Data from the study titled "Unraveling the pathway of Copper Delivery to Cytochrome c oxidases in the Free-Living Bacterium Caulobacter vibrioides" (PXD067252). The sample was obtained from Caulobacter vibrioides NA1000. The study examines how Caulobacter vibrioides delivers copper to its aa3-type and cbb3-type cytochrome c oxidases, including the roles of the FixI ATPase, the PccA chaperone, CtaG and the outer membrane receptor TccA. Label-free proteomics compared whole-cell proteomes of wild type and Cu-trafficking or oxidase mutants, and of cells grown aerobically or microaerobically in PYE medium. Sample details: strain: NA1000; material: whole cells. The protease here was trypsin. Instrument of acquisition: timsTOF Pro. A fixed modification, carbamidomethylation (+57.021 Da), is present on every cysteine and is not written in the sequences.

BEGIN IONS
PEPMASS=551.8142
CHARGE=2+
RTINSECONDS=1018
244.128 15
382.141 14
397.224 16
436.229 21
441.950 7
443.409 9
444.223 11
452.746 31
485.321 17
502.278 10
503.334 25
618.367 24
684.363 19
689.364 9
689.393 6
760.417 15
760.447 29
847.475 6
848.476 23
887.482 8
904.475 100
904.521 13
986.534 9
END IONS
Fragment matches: 503.334 [y4+]; 618.367 [y5+]; 689.393 [y6+]; 760.417 [y7+]; 847.475 [y8+]; 904.475 [y9+]; 452.746 [y9++]; 502.278 [y10++]; 485.321 [y4-H2O+]; 986.534 [y10-NH3+]; 244.128 [internal VGS]
Candidates, best first:
1. VVGSAADSLKR (confident)
PTMs: none | Molecular formula: C46H83N15O16 | Precursor error: -0.3 ppm | Protein match: PspA/IM30 family regulatory protein (CCNA_02447, A0A0H3CC43) | Peptide ends: one end was not made by the enzyme | Order not shown by the fragments: S8-R11